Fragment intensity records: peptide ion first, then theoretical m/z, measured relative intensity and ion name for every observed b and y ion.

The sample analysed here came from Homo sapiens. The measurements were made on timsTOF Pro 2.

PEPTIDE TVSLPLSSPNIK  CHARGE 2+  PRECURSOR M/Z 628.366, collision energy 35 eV
201.123 -- 52 b_2+ | 260.197 -- 48 y_2+ | 288.155 -- 40 b_3+ | 471.293 -- 100 y_4+
558.325 -- 31 y_5+ | 645.357 -- 60 y_6+ | 698.408 -- 57 b_7+ | 758.441 -- 48 y_7+
855.493 -- 69 y_8+ | 882.493 -- 38 b_9+ | 968.578 -- 39 y_9+ | 1055.609 -- 60 y_10+

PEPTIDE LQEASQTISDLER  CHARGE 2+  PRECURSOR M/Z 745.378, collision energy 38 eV
371.193 -- 43 b_3+ | 417.246 -- 73 y_3+ | 619.305 -- 13 y_5+ | 732.389 -- 91 y_6+
958.484 -- 54 b_9+ | 961.495 -- 59 y_8+ | 1048.527 -- 100 y_9+ | 1248.607 -- 29 y_11+

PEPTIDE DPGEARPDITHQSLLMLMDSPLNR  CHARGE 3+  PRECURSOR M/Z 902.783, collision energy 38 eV
351.182 -- 45 y_6++ | 416.703 -- 61 y_7++ | 499.299 -- 36 y_4+ | 586.331 -- 53 y_5+
595.283 -- 75 b_11++ | 626.289 -- 9 b_6+ | 659.313 -- 75 b_12++ | 701.358 -- 73 y_6+
702.829 -- 67 b_13++ | 759.371 -- 78 b_14++ | 759.394 -- 100 y_13++ | 815.913 -- 28 b_15++
827.924 -- 37 y_14++ | 832.398 -- 71 y_7+ | 838.369 -- 43 b_8+ | 878.448 -- 64 y_15++
881.433 -- 53 b_16++ | 934.990 -- 8 y_16++ | 937.975 -- 23 b_17++ | 945.482 -- 31 y_8+
951.453 -- 30 b_9+ | 1003.495 -- 53 b_18++ | 1041.030 -- 84 y_18++ | 1052.501 -- 33 b_10+
1061.009 -- 33 b_19++ | 1076.523 -- 19 y_9+ | 1104.525 -- 63 b_20++ | 1189.560 -- 53 b_11+
1189.607 -- 42 y_10+ | 1266.615 -- 55 b_23++ | 1389.723 -- 25 y_12+ | 1517.781 -- 41 y_13+

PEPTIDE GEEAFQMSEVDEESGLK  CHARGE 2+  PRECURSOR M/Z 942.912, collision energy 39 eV
317.218 -- 43 y_3+ | 387.151 -- 88 b_4+ | 404.250 -- 15 y_4+ | 533.293 -- 85 y_5+
534.219 -- 48 b_5+ | 662.278 -- 100 b_6+ | 777.362 -- 74 y_7+ | 793.319 -- 88 b_7+
876.431 -- 69 y_8+ | 1005.474 -- 57 y_9+ | 1009.393 -- 41 b_9+ | 1092.505 -- 19 y_10+
1223.546 -- 12 y_11+ | 1351.605 -- 68 y_12+ | 1498.673 -- 27 y_13+ | 1568.606 -- 52 b_14+

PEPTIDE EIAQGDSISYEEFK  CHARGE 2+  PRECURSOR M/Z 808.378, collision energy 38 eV
243.134 -- 94 b_2+ | 294.181 -- 68 y_2+ | 314.171 -- 100 b_3+ | 423.224 -- 73 y_3+
442.230 -- 43 b_4+ | 552.266 -- 73 y_4+ | 614.278 -- 91 b_6+ | 701.310 -- 43 b_7+
715.330 -- 46 y_5+ | 802.362 -- 60 y_6+ | 814.394 -- 44 b_8+ | 1002.478 -- 49 y_8+
1117.505 -- 41 y_9+ | 1174.526 -- 34 y_10+ | 1302.585 -- 48 y_11+ | 1373.622 -- 51 y_12+

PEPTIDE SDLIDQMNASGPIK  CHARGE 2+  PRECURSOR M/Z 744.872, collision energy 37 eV
316.150 -- 100 b_3+ | 357.250 -- 34 y_3+ | 414.271 -- 29 y_4+ | 429.234 -- 38 b_4+
501.303 -- 42 y_5+ | 544.261 -- 24 b_5+ | 572.340 -- 27 y_6+ | 672.320 -- 22 b_6+
686.383 -- 25 y_7+ | 803.360 -- 38 b_7+ | 817.424 -- 48 y_8+ | 945.482 -- 21 y_9+
1060.509 -- 32 y_10+ | 1075.472 -- 23 b_10+ | 1132.494 -- 4 b_11+ | 1173.593 -- 24 y_11+
1286.677 -- 4 y_12+

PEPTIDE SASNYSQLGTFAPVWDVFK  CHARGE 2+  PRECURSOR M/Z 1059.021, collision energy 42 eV
360.151 -- 35 b_4+ | 508.277 -- 38 y_4+ | 523.215 -- 60 b_5+ | 610.247 -- 54 b_6+
694.356 -- 8 y_5+ | 738.305 -- 60 b_7+ | 851.389 -- 100 b_8+ | 890.477 -- 48 y_7+
908.411 -- 16 b_9+ | 961.514 -- 19 y_8+ | 1108.583 -- 47 y_9+ | 1156.527 -- 16 b_11+
1209.630 -- 27 y_10+ | 1227.564 -- 16 b_12+ | 1266.652 -- 42 y_11+ | 1379.736 -- 21 y_12+
1507.794 -- 31 y_13+ | 1594.826 -- 34 y_14+ | 1609.765 -- 7 b_15+

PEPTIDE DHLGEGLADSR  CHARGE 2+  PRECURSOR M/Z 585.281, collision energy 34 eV
253.093 -- 100 b_2+ | 793.384 -- 41 b_8+ | 804.385 -- 38 y_8+ | 908.411 -- 42 b_9+
917.469 -- 52 y_9+

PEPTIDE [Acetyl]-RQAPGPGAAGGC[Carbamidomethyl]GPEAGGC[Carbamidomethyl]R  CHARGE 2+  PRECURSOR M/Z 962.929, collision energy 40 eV
706.363 -- 90 b_7+ | 746.325 -- 100 y_7+ | 848.437 -- 90 b_9+ | 905.459 -- 63 b_10+
962.480 -- 84 b_11+ | 963.377 -- 70 y_9+ | 1179.532 -- 75 b_13+

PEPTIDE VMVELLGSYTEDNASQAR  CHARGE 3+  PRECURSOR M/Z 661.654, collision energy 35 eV
231.116 -- 60 b_2+ | 374.215 -- 20 y_3+ | 459.227 -- 69 b_4+ | 461.247 -- 86 y_4+
532.284 -- 27 y_5+ | 572.311 -- 68 b_5+ | 577.757 -- 79 y_10++ | 646.327 -- 48 y_6+
685.395 -- 55 b_6+ | 742.417 -- 67 b_7+ | 761.354 -- 56 y_7+ | 829.449 -- 8 b_8+
890.396 -- 40 y_8+ | 942.444 -- 64 y_17++ | 991.444 -- 100 y_9+ | 1154.507 -- 42 y_10+
1241.539 -- 7 y_11+

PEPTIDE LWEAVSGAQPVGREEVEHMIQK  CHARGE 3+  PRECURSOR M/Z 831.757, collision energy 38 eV
300.171 -- 43 b_2+ | 388.255 -- 28 y_3+ | 429.213 -- 5 b_3+ | 500.250 -- 100 b_4+
519.296 -- 40 y_4+ | 599.319 -- 61 b_5+ | 656.355 -- 27 y_5+ | 686.351 -- 12 b_6+
776.401 -- 46 y_13++ | 785.397 -- 19 y_6+ | 805.402 -- 11 b_15++ | 814.409 -- 32 b_8+
840.430 -- 23 y_14++ | 904.460 -- 91 y_16++ | 942.468 -- 23 b_9+ | 947.976 -- 44 y_17++
997.510 -- 63 y_18++ | 1033.028 -- 36 y_19++ | 1053.507 -- 6 b_19++ | 1097.550 -- 64 y_20++
1110.049 -- 38 b_20++ | 1190.589 -- 32 y_21++

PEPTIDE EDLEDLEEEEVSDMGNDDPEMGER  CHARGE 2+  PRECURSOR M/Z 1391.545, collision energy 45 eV
602.230 -- 99 b_5+ | 718.319 -- 41 y_6+ | 844.357 -- 28 b_7+ | 973.400 -- 67 b_8+
1119.437 -- 13 y_10+ | 1231.485 -- 100 b_10+ | 1330.553 -- 60 b_11+ | 1452.537 -- 74 y_13+

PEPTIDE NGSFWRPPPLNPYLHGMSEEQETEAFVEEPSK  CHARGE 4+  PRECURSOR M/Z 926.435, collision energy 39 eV
589.283 -- 48 y_5+ | 688.351 -- 44 y_6+ | 835.420 -- 59 y_7+ | 845.405 -- 100 b_7+
906.457 -- 74 y_8+ | 1026.499 -- 85 b_18++ | 1136.547 -- 77 y_10+ | 1219.571 -- 51 b_21++
1284.092 -- 84 b_22++ | 1334.616 -- 56 b_23++

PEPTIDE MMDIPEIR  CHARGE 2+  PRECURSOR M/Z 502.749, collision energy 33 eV
263.088 -- 48 b_2+ | 288.203 -- 86 y_2+ | 378.115 -- 61 b_3+ | 514.298 -- 100 y_4+
627.382 -- 99 y_5+ | 742.409 -- 84 y_6+ | 873.450 -- 60 y_7+